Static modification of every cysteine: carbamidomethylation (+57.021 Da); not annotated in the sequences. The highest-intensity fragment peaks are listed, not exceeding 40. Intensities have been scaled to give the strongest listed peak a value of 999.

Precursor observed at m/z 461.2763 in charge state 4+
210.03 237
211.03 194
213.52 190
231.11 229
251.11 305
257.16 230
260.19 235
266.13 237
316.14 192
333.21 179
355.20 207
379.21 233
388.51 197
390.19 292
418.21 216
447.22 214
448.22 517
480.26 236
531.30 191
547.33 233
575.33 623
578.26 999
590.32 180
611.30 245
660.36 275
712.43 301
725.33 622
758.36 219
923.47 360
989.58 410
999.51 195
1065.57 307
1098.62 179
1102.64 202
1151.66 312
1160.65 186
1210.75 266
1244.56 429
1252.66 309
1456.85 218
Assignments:
y2	260.19
y13++	712.43
b11	1098.62
y11	1210.75
Top candidate: IGFTNVGAKPLKELNLK [90%]
PTMs: none | Monoisotopic mass: 1841.0775 Da | Precursor error: -0.7 ppm | Explained intensity: 8% | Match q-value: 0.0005 | Taxon: Saccharomyces cerevisiae

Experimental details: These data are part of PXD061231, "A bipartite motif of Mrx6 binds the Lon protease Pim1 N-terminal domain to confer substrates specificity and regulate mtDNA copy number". The material is from Saccharomyces cerevisiae. Proteins were digested with trypsin. The instrument in this experiment was impact II. Peaks come from MaxQuant's processed lists, in which most multiply charged fragments are given as 1+.